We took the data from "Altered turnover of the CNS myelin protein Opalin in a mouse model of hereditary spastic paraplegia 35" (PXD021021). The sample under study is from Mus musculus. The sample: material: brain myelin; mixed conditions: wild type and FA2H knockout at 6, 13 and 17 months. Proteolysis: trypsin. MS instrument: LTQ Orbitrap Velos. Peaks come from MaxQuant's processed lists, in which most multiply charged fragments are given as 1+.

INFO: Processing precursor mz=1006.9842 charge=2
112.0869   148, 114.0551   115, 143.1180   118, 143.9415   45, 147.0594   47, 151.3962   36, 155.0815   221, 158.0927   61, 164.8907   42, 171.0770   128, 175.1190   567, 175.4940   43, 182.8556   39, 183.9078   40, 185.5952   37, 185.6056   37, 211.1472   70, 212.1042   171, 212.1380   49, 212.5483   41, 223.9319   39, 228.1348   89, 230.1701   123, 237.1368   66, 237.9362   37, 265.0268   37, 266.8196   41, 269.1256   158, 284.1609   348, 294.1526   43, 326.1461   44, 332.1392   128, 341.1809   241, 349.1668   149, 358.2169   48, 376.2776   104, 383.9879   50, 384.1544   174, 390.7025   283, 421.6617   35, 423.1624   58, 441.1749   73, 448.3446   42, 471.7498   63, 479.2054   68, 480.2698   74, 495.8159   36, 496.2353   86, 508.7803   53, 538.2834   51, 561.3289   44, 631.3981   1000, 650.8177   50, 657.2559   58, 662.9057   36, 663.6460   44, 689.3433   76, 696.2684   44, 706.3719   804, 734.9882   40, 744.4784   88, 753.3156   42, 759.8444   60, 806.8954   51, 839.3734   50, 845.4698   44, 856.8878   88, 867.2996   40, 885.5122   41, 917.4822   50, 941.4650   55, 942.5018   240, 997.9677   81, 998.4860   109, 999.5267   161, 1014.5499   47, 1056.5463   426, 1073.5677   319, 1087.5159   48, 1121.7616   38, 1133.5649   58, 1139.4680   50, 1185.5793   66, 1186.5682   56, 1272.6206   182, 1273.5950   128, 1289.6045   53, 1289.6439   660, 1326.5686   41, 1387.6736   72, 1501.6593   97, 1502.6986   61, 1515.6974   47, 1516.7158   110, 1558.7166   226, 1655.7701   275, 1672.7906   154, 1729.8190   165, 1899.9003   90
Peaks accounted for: 112.0869: immonium R-NH3 | 114.0551: b1 | 155.0815: int. GP | 158.0927: y1-NH3 | 171.0770: b2 | 175.1190: y1 | 212.1042: int. GPG | 228.1348: int. GLG | 269.1256: int. GPGG | 284.1609: b3 | 332.1392: y2-NH3 | 341.1809: b4 | 349.1668: y2 | 384.1544: int. PGGGD | 479.2054: y3-NH3 | 496.2353: y3 | 689.3433: y5-NH3 | 706.3719: y5 | 856.8878: y17-NH3++ | 941.4650: y19-H2O++ | 942.5018: y7-NH3 | 999.5267: y8-NH3 | 1056.5463: y9-NH3 | 1073.5677: y9 | 1185.5793: y10-NH3 | 1272.6206: y11-NH3 | 1289.6439: y11 | 1558.7166: y15-NH3 | 1655.7701: y16-NH3 | 1672.7906: y16 | 1729.8190: y17 | 1899.9003: y19
Assignment: [+42.0106]-AGLGPGGGDSEGGPRPLFC[+71.0371]R (firm)
Modified residues: acetylation on the N-terminus and propionamide on C19
Elemental formula: C85H133N27O28S
Precursor mass error: +0.2 ppm
Backbone bonds with an ion: 10 of 19